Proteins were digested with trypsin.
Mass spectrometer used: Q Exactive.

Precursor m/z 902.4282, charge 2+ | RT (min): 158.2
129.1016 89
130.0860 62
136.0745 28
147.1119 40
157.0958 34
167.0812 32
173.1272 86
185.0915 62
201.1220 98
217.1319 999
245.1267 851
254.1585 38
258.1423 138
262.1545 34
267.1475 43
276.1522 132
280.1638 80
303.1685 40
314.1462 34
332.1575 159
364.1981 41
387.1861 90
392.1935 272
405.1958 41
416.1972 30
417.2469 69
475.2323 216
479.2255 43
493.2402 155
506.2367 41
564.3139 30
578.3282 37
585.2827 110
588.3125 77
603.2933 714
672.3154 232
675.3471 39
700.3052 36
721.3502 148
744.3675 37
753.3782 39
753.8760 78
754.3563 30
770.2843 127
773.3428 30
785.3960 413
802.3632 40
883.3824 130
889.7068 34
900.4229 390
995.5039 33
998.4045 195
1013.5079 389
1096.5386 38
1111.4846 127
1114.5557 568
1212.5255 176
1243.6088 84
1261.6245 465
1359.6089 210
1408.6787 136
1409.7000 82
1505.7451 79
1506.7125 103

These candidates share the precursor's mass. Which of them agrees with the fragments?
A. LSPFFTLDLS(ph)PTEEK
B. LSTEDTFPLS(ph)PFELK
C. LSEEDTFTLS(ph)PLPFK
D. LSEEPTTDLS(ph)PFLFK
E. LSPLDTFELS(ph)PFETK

A
The matched b and y ions number 13 for A, 3 for B, 3 for C, 3 for D and 3 for E.

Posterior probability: 0.99
Ion assignments: y1-18 (129.1016), y1-17 (130.0860), y1 (147.1119), int(SP-28) (157.0958), int(SP-18) (167.0812), a2 (173.1272), int(SP) (185.0915), b2 (201.1220), int(PF-28) (217.1319), int(PF) (245.1267), y2-18 (258.1423), y2 (276.1522), b3-18 (280.1638), int(SPF-18) (314.1462), int(SPF) (332.1575), y3-18 (387.1861), int(PFF) (392.1935), y3 (405.1958), int(SPFF) (479.2255), int(PFFT) (493.2402), y4 (506.2367), y5-18 (585.2827), y5 (603.2933), y6-98 (672.3154), b6-18 (675.3471), int(PFFTLD) (721.3502), y13-98^2 (753.3782), y6 (770.2843), y7-98 (785.3960), y13^2 (802.3632), y7 (883.3824), y8-98 (900.4229), y8 (998.4045), y9-98 (1013.5079), y9 (1111.4846), y10-98 (1114.5557), y10 (1212.5255), y11-98 (1261.6245), y11 (1359.6089), y12-98 (1408.6787), y13-98 (1505.7451)